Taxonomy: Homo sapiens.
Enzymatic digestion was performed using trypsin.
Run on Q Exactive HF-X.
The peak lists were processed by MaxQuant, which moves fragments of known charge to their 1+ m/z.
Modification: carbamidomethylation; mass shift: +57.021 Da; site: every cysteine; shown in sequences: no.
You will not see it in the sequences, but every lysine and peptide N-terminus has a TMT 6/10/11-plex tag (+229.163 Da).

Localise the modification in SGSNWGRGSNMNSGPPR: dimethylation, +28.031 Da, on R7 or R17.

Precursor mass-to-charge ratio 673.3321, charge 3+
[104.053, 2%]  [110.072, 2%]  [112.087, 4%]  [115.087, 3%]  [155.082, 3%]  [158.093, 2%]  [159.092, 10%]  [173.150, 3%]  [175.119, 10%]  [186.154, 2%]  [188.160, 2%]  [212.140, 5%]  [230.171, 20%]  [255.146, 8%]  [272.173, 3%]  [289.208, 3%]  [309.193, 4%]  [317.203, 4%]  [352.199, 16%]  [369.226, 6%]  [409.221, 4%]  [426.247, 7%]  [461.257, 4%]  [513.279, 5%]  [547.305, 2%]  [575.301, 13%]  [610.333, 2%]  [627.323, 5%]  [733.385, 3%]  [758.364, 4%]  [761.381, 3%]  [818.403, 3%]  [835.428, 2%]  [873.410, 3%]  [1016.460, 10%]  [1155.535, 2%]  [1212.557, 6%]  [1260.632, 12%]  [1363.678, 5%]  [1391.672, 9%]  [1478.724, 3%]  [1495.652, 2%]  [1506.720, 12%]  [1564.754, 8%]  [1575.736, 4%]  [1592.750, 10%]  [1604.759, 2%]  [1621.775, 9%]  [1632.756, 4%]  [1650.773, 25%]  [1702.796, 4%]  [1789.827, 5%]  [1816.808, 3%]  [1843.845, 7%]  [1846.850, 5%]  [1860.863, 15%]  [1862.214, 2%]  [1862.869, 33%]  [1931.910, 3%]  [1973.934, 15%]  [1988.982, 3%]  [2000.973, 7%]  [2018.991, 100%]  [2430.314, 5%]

On the basis of y1+ at 175.119, y10+ at 1016.460 and b10+ at 1260.632, the site that fits is R7, not R17. The modification is on R7: SGSNWGR[Dimethyl]GSNMNSGPPR.

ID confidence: probable, 90%
Explained peaks:
- y1+, 175.12
- y2+, 272.17
- y3+, 369.23
- y4+, 426.25
- y5+, 513.28
- y6+, 627.32
- y7+, 758.36
- y10+, 1016.46
- b1+, 317.20
- b3+, 461.26
- b4+, 575.30
- b5+, 761.38
- b6+, 818.40
- b10+, 1260.63
- b11+, 1391.67
- b13+, 1592.75
- y1-NH3+, 158.09
- y2-NH3+, 255.15
- y3-NH3+, 352.20
- y4-NH3+, 409.22
- b14-NH3+, 1632.76
- a1+, 289.21
- a4+, 547.31
- a5+, 733.39
- a11+, 1363.68
- a13+, 1564.75
- imm. M, 104.05
- imm. R-NH3, 112.09
- imm. W, 159.09
- cleaved tag, 230.17